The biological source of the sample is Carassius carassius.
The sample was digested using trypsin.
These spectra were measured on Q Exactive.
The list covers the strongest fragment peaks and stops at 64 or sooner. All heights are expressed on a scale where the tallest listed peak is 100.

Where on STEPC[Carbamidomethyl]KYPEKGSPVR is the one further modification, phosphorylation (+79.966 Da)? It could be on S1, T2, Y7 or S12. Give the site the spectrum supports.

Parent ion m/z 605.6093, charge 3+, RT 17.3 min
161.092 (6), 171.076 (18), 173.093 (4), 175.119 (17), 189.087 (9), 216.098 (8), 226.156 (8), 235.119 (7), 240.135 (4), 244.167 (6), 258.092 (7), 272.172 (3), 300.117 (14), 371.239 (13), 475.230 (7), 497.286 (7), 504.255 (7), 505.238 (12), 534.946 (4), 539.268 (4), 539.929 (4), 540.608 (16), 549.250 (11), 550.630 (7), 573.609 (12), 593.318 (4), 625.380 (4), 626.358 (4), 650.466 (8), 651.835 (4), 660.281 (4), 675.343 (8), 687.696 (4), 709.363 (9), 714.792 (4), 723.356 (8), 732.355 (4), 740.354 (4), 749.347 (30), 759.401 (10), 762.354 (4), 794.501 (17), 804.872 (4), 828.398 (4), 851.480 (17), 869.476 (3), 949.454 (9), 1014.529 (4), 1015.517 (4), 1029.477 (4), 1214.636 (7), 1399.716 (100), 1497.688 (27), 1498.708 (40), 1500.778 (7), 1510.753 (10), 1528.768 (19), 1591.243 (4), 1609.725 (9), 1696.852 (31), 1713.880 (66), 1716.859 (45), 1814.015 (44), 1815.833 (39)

The site is S12, and the peptide is written STEPC[Carbamidomethyl]KYPEKGS[Phospho]PVR. ion(s): y_8++ at 475.230, y_6 at 723.356 and y_8 at 949.454 | fits: S12 | does not fit: Y7. S12, not T2, is consistent with y_12++ at 749.347, y_8 at 949.454 and y_12 at 1497.688. S12, not S1, is consistent with y_12++ at 749.347, y_8 at 949.454 and y_12 at 1497.688.

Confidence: 99%
Ions assigned: 175.119 -> y_1 +R, 371.239 -> y_3 +PV, 723.356 -> y_6 +KGS[Phospho], 949.454 -> y_8 +PE, 475.230 -> y_8++, 1497.688 -> y_12, 749.347 -> y_12++, 189.087 -> b_2 +ST, 497.286 -> y_5-H3PO4, 625.380 -> y_6-H3PO4, 851.480 -> y_8-H3PO4, 1014.529 -> y_9-H3PO4, 651.835 -> y_11-H3PO4++, 1399.716 -> y_12-H3PO4, 740.354 -> y_12-H2O++, 1528.768 -> y_13-H3PO4, 1609.725 -> y_13-NH3, 804.872 -> y_13-H2O++, 171.076 -> b_2-H2O, 300.117 -> b_3-H2O, 161.092 -> a_2, 549.250 -> int PC[Carbamidomethyl]KY